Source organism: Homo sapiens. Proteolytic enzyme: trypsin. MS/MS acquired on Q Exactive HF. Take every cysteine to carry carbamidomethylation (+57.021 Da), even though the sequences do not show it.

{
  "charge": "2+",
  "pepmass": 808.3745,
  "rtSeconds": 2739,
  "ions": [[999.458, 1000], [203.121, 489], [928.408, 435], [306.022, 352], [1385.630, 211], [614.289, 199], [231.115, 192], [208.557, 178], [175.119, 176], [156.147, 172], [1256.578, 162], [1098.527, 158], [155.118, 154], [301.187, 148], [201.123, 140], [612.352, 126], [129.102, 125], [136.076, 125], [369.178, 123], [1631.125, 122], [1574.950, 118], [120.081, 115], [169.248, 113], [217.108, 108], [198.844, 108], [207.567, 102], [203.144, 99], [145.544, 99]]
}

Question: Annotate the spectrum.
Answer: imm F 120.081 | imm Y 136.076 | y1 175.119 | internal-TV 201.123 | a2 203.121 | b2 231.115 | y4 614.289 | y7 928.408 | y8 999.458 | y9 1098.527 | y11 1256.578 | y12 1385.630

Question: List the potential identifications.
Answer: VMEGTVAAQDEFYR
Assignment confidence: very high, 99%
Alternatives: nothing close

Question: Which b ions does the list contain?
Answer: b2.

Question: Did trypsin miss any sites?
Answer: No site was missed.